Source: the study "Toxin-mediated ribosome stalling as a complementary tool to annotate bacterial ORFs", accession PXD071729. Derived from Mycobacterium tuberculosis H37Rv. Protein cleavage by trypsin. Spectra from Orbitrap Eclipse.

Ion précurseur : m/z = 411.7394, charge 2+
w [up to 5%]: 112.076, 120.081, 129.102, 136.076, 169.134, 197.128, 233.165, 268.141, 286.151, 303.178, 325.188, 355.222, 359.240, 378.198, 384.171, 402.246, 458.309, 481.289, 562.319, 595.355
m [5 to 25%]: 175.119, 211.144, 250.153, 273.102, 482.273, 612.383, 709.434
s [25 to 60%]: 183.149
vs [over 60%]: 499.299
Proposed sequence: FLALSGSK (prob. 90%)
Modified residues: none
Calculated mass: 821.4647 Da
Precursor mass error: -0.6 ppm
Matched intensity: 4%
Backbone bonds with an ion: 2 of 7
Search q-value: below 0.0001
Organism: Mycobacterium tuberculosis
Precursor neutral mass: 821.464 Da
Order not shown by the fragments: F1-L2, A3-L4, S5-K8
Interpreted peaks:
120.08 → imm. F
129.10 → y1-H2O
233.17 → a2
378.20 → y4
562.32 → y6
Apparently also in the isolation window: LPIPVQR, charge 2, m/z 411.76; its peaks: y1 175.12, b2 211.14, y2 303.18, y3 402.25, y4 499.30, y5 612.38, y6 709.43